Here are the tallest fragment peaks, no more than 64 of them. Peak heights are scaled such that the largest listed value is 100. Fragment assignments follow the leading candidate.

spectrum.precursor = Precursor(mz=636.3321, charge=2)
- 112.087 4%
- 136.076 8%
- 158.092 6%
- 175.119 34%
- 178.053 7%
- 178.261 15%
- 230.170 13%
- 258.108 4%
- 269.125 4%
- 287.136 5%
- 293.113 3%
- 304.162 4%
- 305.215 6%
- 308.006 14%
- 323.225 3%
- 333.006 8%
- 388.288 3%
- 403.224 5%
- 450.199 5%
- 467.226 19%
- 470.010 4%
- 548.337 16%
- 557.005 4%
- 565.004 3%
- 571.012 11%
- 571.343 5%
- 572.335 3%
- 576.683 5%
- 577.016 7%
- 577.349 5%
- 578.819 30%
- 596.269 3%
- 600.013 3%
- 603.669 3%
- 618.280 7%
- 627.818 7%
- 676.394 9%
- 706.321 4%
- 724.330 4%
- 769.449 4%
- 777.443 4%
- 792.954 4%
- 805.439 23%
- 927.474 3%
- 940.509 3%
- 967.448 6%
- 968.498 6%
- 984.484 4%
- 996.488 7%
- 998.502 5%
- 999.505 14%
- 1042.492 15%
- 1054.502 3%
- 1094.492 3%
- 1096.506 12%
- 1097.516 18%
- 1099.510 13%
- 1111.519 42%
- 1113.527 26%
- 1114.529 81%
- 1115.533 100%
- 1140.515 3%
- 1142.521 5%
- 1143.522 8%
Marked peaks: [(175.119, "y(1)"), (304.162, "y(2)"), (467.226, "y(3)"), (596.269, "y(4)"), (724.330, "y(5)"), (578.819, "y(6)^2"), (548.337, "b(2)"), (676.394, "b(3)"), (805.439, "b(4)"), (403.224, "b(4)^2"), (968.498, "b(5)"), (158.092, "y(1)-17"), (287.136, "y(2)-17"), (450.199, "y(3)-17"), (706.321, "y(5)-18"), (777.443, "a(4)"), (940.509, "a(5)"), (627.818, "parent-17^2"), (112.087, "imm(R-17)"), (136.076, "imm(Y)"), (305.215, "cleaved tag")]
Shortlist:
1) DK(tmtpro)QEYER | 0.99
Modified residues: a TMTpro tag on K2 | Elemental formula: C48[13C]7H87N13[15N]2O19 | Monoisotopic mass: 1270.6478 Da | Mass error: +1.4 ppm | Share of listed intensity explained: 29% | Bond coverage: 6 of 6 | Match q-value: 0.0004 | Organism: Mus musculus | Precursor neutral mass: 1270.650 Da | Stretches of unproven order: none

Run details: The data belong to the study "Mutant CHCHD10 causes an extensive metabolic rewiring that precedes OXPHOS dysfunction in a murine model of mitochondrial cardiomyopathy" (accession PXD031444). Species of origin: Mus musculus. The sample: material: heart. enzyme=trypsin. MS2 spectra: HCD, acquired on Orbitrap Fusion Lumos.